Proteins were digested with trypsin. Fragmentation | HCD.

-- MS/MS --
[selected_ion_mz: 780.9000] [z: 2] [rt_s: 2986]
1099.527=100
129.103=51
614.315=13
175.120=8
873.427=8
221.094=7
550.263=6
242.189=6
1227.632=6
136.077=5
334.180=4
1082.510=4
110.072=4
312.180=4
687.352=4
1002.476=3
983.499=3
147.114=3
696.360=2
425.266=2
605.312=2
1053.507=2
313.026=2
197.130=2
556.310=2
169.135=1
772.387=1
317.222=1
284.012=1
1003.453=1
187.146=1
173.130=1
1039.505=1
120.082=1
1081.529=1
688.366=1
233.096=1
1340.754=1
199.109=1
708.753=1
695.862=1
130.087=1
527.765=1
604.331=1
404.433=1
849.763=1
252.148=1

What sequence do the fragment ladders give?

The precursor's neutral mass is 1559.785 Da, given m/z 780.9000 and charge 2+.

y series, read from the C-terminus, beginning at water plus a proton (19.018):
y1 175.120: +156.102 = R
y2 312.180: +137.060 = H
y3 425.266: +113.086 = L/I
y4 556.310: +131.044 = M
y5 687.352: +131.042 = M
y6 873.427: +186.075 = W
y7 1002.476: +129.049 = E
y8 1099.527: +97.051 = P
y9 1227.632: +128.105 = K
Last y ion to MH+: 333.16 = a gap consistent with F + W

We read the b series from the N-terminus, starting from a proton (1.007):
b2 221.094: +220.087 = a gap consistent with G + Y
b3 334.180: +113.086 = L/I
b? 688.366: +354.186 = a gap (residues unknown)

These singly charged ions give only part of the sequence: [gap 220.087]LKPEWMMLHR. L is written for L/I.

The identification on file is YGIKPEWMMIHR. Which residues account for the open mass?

YG accounts for the 220.087 gap (calc. 220.085).
Whole peptide: calculated 1559.774 Da, measured 1559.785.

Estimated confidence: near certain
What each peak is:
y8: 1099.527
y9(2+): 614.315
y1: 175.120
y6: 873.427
b2: 221.094
y8(2+): 550.263
internal IK: 242.189
y9: 1227.632
imm. Y: 136.077
b3: 334.180
y8-NH3: 1082.510
imm. H: 110.072
y2: 312.180
y5: 687.352
y7: 1002.476
y3: 425.266
y9-H2O(2+): 605.312
y4: 556.310
prec-NH3(2+): 772.387
b6: 688.366